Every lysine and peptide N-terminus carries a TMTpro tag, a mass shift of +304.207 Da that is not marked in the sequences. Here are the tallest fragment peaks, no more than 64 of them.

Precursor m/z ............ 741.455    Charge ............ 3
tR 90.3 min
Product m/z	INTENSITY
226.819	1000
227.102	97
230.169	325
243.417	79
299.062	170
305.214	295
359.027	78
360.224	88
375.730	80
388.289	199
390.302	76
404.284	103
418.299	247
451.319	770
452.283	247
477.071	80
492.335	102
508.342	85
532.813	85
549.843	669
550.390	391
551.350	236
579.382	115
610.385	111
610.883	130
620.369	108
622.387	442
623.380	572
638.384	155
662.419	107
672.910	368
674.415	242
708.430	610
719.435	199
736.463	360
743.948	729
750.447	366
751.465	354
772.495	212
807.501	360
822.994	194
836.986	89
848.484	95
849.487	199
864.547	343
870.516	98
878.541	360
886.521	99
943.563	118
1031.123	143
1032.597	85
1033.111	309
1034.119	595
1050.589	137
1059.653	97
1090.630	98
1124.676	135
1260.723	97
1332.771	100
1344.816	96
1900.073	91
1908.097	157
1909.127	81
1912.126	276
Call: FVKDFVAAWVK
Confidence: 99%
PTMs: only the fixed ones
Theoretical neutral mass: 2221.3445 Da
Bonds covered: 9 of 10
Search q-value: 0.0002
Residues whose order the peaks leave open: K3-D4
Matched peaks: 451.319 y1 | 550.390 y2 | 736.463 y3 | 807.501 y4 | 878.541 y5 | 1124.676 y7 | 452.283 b1 | 551.350 b2 | 549.843 b4 2+ | 623.380 b5 2+ | 1344.816 b6 | 672.910 b6 2+ | 708.430 b7 2+ | 743.948 b8 2+ | 836.986 b9 2+ | 886.521 b10 2+ | 719.435 y3-NH3 | 360.224 y3-NH3 2+ | 305.214 cleaved tag
Apparently also in the isolation window: LGFQPVLLPFSPNGK [z=3] - 508.342 y2 | 622.387 b3 | 750.447 b4 | 1050.589 y7 | 1059.653 b7

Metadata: The enzyme used for digestion was trypsin. Tandem mass spectra were obtained on Orbitrap Fusion Lumos.